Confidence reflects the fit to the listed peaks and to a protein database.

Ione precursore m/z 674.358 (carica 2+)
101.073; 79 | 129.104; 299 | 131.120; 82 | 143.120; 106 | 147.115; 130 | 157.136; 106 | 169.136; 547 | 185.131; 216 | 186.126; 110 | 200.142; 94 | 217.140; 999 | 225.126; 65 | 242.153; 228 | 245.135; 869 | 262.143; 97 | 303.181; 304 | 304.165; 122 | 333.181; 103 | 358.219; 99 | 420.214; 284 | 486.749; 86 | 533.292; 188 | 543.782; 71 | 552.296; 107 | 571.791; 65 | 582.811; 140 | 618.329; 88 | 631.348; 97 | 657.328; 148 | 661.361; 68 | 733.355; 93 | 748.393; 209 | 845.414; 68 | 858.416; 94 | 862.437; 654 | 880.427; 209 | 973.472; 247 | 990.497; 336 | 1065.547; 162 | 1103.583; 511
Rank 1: LMLQNSQLSADK (confident, 99%)
Elemental formula: C56H98N16O20S; Theoretical neutral mass: 1346.6864 Da; Matched intensity: 65%; Bonds covered: 9 of 11; Protein's organism: Leuconostoc gelidum; Measured neutral mass: 1346.701 Da; Order not fixed by the main ion series: L1-M2, Q7-L8
Labelled peaks: 101.07: Imm-Q | 129.10: y1-H2O | 147.12: y1 | 217.14: a2 | 242.15: int LQ | 245.14: b2 | 262.14: y2 | 333.18: y3 | 358.22: b3 | 420.21: y4 | 486.75: y9-H2O 2+ | 543.78: y10-NH3 2+ | 552.30: y10 2+ | 661.36: y6 | 748.39: y7 | 845.41: y8-NH3 | 862.44: y8 | 973.47: y9-NH3 | 990.50: y9 | 1103.58: y10
Further peaks fit a co-eluting peptide: ALVGKFDVTDQR/2 at m/z 674.87, with 185.13: b2 | 303.18: y2 | 618.33: y5 | 733.36: y6 | 880.43: y7 | 1065.55: y9

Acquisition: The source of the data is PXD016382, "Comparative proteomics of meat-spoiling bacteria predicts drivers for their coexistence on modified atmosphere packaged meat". Recorded for this sample: material: bacterial cells; medium: meat simulation medium; time: exponential growth phase. The sample was digested using trypsin. Mass spectrometer Q Exactive HF-X, fragmentation HCD.